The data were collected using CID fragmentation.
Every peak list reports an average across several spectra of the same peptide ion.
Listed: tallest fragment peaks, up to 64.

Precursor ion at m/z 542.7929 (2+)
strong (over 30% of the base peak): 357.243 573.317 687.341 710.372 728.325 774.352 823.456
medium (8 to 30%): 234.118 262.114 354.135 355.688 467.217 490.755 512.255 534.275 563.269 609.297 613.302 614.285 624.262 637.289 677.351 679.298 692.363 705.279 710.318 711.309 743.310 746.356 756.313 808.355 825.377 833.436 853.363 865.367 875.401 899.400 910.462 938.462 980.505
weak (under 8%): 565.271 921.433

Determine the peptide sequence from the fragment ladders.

Precursor at m/z 542.7929 and 2+, hence neutral mass 1083.571 Da.

In the y series, reading runs from the C-terminus and begins at water plus a proton (19.018):
y 357.243: +338.225 = an open gap
y 573.317: +216.074 = maybe C + L/I, or D + T, or E + S; order not shown
y 710.372: +137.055 = H
y 823.456: +113.084 = L/I
MH+ minus the last y ion: 261.12 = maybe F + N; order not shown

With a proton (1.007) as the starting point, the b ladder from the N-terminus reads:
b2 262.114: +261.107 = maybe F + N; order not shown
b4 512.255: +250.141 = maybe H + L/I; order not shown
b5 613.302: +101.047 = T
b6 728.325: +115.023 = D
b7 825.377: +97.052 = P
b8 938.462: +113.085 = L/I
Final b -> MH+ less water: 128.11 = K

Sequence with mass gaps: (261.107 Da)LHTDPLK. L is written for L/I.

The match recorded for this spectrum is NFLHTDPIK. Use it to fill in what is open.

- NF: calculated 261.111, observed 261.107
Peptide mass: 1083.571 Da (calculated).

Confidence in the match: very strong, 99%
Marked peaks:
mz,ion
357.243,y3
573.317,y5
710.372,y6
355.688,y6^2
823.456,y7
262.114,b2
512.255,b4
613.302,b5
728.325,b6
825.377,b7
938.462,b8
692.363,y6-18
710.318,b6-18
808.355,b7-17
921.433,b8-17
234.118,a2
910.462,a8
534.275,p-17^2
354.135,int HTD
467.217,int LHTD
711.309,b6-18 iso1